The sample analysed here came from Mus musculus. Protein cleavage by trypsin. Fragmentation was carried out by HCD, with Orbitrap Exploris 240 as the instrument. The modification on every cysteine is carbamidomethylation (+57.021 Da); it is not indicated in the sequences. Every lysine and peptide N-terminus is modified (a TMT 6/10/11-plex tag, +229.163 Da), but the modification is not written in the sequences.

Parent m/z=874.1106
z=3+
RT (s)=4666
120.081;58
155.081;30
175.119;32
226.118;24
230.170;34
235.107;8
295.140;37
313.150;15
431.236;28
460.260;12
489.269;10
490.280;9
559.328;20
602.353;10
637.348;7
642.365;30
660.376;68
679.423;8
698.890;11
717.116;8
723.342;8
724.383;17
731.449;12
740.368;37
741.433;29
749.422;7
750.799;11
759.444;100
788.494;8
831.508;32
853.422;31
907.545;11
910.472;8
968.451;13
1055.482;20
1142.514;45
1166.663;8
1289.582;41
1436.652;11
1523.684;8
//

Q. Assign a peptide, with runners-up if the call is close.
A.
  ETVTVLPGASFFSSDESFAMIR (99%)

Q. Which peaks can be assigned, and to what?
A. y1 at 175.12 | y4 at 490.28 | y5 at 637.35 | y6 at 724.38 | y7 at 853.42 | y8 at 968.45 | y9 at 1055.48 | y10 at 1142.51 | y11 at 1289.58 | y12 at 1436.65 | y13 at 1523.68 | b2 at 460.26 | b3 at 559.33 | b4 at 660.38 | b5 at 759.44 | b4-H2O at 642.37 | b5-H2O at 741.43 | b10-H2O at 1166.66 | a5 at 731.45 | int PG at 155.08 | int PGA at 226.12 | int SF at 235.11 | int PGAS at 313.15 | immonium F at 120.08 | intact tag at 230.17